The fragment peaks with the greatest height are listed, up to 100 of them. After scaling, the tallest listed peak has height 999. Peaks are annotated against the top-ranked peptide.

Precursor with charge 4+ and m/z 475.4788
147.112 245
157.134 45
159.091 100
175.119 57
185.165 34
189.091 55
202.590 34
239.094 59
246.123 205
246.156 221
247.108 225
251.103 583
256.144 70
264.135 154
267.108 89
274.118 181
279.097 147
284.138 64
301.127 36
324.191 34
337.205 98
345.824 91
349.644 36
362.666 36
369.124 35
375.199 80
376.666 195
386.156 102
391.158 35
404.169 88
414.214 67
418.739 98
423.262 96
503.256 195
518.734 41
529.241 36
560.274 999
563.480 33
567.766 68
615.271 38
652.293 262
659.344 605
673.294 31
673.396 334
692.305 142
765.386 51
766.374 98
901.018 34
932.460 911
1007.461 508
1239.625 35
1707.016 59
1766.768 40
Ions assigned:
mz,ion
652.293,y5
147.112,y1
376.666,b6++
386.156,b3-H2O
159.091,Imm-W
345.824,b8+++
267.108,b2
404.169,b3
567.766,b9++
765.386,y6
615.271,b5
202.590,b3++
673.294,b11-NH3++
Interpretation: HEHPNHPWVIDFNEK
Assignment confidence: 99%
Other candidates: nothing close
Modifications: none
Molecular formula: C87H119N25O24
Monoisotopic mass: 1897.8860 Da
Bond coverage: 8 of 14
From protein: Coatomer subunit epsilon (cope-1, O62246)
Location: 265-279
Observed mass: 1897.886 Da
Residues the ladder does not order: H1-E2, P4-N5, P7-W8, D11-E14

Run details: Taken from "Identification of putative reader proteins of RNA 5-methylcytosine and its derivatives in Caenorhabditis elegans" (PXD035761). Sample source (organism): Caenorhabditis elegans. Recorded for this sample: material: whole worm lysate, RNA bait pulldown; time: gravid adult; medium: NGM plates with E. coli HB101. Peptides were generated by digestion with trypsin. The peptides were measured on Q Exactive. The software merged each recognised isotope cluster into one peak at charge 1.